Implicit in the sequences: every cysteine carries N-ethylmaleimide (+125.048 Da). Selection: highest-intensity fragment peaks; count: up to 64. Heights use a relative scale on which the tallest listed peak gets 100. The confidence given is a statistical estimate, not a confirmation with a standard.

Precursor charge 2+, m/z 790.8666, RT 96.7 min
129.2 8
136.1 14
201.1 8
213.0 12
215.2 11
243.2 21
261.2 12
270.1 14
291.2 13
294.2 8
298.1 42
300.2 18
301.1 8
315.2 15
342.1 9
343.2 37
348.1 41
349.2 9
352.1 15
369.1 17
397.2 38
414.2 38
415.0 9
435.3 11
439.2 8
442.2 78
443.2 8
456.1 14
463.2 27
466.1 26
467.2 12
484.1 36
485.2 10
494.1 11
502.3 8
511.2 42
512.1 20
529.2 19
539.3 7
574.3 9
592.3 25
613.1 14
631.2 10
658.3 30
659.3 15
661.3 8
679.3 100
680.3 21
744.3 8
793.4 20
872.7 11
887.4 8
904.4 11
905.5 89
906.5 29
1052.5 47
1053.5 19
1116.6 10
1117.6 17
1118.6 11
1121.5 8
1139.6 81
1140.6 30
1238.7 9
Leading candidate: CNVSFLLSEDGSGK
Match confidence: almost certain
PTMs: only the fixed ones
Chemical formula: C67H105N17O25S
Matched intensity: 63%
Bond coverage: 10 of 13
Taxon: Homo sapiens
Matched peaks: y1-H2O (129.2), a1 (201.1), y3 (291.2), a2 (315.2), b2 (343.2), y4 (348.1), y8^2 (397.2), a3 (414.2), b3 (442.2), b3+i (443.2), y5 (463.2), b4-H2O (511.2), b4 (529.2), y6-H2O (574.3), y6 (592.3), b5-H2O (658.3), y7-H2O (661.3), y7 (679.3), y7+i (680.3), y9-H2O (887.4), y9 (905.5), y9+i (906.5), y10 (1052.5), y10+i (1053.5), y11 (1139.6), y11+i (1140.6), y12 (1238.7)

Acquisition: Organisms in this study: Homo sapiens and Mus musculus. Experimental condition: extract: in-gel tryptic digest. Protein digestion was performed with trypsin. Fragment spectra were generated by HCD and measured on Orbitrap Fusion Lumos. The fragment scans are low resolution (about ±0.5 m/z).